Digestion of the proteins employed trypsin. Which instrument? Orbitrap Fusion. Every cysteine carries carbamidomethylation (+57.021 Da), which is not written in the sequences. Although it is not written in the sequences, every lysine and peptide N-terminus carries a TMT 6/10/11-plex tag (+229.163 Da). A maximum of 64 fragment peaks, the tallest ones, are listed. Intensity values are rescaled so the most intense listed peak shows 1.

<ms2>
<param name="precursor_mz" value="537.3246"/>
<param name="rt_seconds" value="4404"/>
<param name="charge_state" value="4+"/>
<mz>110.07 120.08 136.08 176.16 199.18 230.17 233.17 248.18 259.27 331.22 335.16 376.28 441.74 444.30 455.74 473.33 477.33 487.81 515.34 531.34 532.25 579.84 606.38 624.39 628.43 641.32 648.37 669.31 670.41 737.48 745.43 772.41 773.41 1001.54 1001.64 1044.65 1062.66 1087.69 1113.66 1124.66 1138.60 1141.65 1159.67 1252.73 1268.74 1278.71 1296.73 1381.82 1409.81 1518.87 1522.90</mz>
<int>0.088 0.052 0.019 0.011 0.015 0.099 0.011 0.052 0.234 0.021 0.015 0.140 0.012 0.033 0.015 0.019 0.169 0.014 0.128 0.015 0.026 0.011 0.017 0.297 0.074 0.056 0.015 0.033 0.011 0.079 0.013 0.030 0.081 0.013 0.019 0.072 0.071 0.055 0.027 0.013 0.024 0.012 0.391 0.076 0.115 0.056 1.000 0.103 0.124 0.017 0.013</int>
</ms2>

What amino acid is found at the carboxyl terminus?
Lysine, i.e. K.

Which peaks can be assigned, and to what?
376.28 is y1 +K, 477.33 is y2 +T, 624.39 is y3 +F, 737.48 is y4 +I, 1518.87 is y10, 331.22 is b1 +T, 444.30 is b2 +L, 515.34 is b3 +A, 628.43 is b4 +L, 1044.65 is b7 +PYR, 1159.67 is b8 +D, 1296.73 is b9 +H, 1409.81 is b10 +I, 1522.90 is b11 +I, 606.38 is y3-H2O, 1141.65 is b8-H2O, 1278.71 is b9-H2O, 1268.74 is a9, 1381.82 is a10, 532.25 is PYRD internal, 669.31 is PYRDH internal, 110.07 is imm(H), 120.08 is imm(F), 136.08 is imm(Y), 230.17 is tag ion

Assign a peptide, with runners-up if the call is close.
TLALPYRDHIIFTK - very high